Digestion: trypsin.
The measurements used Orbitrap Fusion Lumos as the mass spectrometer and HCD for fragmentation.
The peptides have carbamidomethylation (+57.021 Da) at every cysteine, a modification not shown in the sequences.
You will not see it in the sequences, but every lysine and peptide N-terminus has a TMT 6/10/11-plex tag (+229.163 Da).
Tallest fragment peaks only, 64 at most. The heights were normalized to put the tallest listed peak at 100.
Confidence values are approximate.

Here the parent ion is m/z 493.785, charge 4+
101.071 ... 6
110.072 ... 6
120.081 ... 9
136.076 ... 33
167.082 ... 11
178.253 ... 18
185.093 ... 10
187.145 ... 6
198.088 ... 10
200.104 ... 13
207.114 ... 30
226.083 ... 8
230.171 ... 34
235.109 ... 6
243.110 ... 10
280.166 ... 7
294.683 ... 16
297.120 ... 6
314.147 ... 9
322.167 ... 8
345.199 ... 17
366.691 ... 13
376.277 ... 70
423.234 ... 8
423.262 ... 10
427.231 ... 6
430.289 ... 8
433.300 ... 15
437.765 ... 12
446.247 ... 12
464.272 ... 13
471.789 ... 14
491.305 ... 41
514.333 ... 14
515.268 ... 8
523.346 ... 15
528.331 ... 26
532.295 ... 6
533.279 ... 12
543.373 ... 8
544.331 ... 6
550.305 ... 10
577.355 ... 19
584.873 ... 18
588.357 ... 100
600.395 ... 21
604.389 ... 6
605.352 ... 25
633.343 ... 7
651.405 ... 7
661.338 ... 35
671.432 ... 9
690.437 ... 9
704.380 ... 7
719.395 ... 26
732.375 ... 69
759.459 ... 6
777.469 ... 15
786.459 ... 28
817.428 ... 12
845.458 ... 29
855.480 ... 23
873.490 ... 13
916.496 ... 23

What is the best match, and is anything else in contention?
SESQALAQNLIPDK
Match confidence: 99%

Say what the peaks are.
{"376.277": "y(1)", "491.305": "y(2)", "588.357": "y(3)", "294.683": "y(3)²⁺", "446.247": "b(2)", "533.279": "b(3)", "661.338": "b(4)", "732.375": "b(5)", "845.458": "b(6)", "916.496": "b(7)", "515.268": "b(3)-H2O", "633.343": "a(4)", "704.380": "a(5)", "314.147": "internal AQN", "427.231": "internal LAQN", "101.071": "imm Q", "230.171": "intact tag"}

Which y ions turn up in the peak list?
y1, y2 and y3.